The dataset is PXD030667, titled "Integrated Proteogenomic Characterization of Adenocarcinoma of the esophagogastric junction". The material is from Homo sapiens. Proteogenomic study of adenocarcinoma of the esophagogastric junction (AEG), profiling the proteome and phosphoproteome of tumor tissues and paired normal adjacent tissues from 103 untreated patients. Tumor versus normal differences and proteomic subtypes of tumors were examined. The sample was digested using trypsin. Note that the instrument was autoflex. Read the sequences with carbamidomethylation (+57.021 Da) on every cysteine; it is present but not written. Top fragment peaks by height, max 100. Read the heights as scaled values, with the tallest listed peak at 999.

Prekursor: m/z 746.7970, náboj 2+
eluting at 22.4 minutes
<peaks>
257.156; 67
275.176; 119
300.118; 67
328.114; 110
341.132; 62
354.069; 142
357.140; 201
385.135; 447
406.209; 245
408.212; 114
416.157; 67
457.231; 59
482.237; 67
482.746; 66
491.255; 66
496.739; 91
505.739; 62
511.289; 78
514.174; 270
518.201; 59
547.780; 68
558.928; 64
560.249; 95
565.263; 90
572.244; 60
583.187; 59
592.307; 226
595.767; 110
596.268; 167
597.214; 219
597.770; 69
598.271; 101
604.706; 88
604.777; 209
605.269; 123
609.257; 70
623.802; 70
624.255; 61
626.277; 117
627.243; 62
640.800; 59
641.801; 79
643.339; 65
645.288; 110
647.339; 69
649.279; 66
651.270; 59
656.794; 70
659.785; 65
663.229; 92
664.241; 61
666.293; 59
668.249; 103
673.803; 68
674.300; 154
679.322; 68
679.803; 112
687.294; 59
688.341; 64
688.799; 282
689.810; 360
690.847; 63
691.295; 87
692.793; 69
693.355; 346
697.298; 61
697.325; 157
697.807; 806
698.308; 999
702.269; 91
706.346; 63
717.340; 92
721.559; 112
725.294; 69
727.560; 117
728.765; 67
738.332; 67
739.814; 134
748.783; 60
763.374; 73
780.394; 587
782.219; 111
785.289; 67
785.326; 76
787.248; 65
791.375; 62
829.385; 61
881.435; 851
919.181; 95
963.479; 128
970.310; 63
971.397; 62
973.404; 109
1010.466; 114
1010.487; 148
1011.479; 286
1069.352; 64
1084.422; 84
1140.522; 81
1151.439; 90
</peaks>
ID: DAS(+79.97)EETSTSVMQK (confidence 99%)
Mods: phosphorylation on S3 | Formula: C55H94N15O29PS | Error: -0.4 ppm | Share of listed intensity explained: 44% | Backbone bonds with an ion: 8 of 12 | From protein: Nonsense-mediated mRNA decay factor SMG9 (SMG9, Q9H0W8) | Residues: 51-63 | Protein's organism: Homo sapiens
Labelled peaks: y2 +QK 275.176, y3 +M 406.209, y5 +SV 592.307, y6 +T 693.355, y7 +S 780.394, y8 +T 881.435, y9 +E 1010.487, y9++ 505.739, b3 +DAS(+79.97) 354.069, y7-NH3 763.374, y9-H2O++ 496.739, y11-H3PO4++ 604.777, b4-H3PO4 385.135, b5-H3PO4 514.174, b7-H3PO4 702.269, b7-H2O 782.219, b9-H2O 970.310, b10-H2O 1069.352, p-H3PO4++ 697.807, p-H3PO4++ isotope 698.308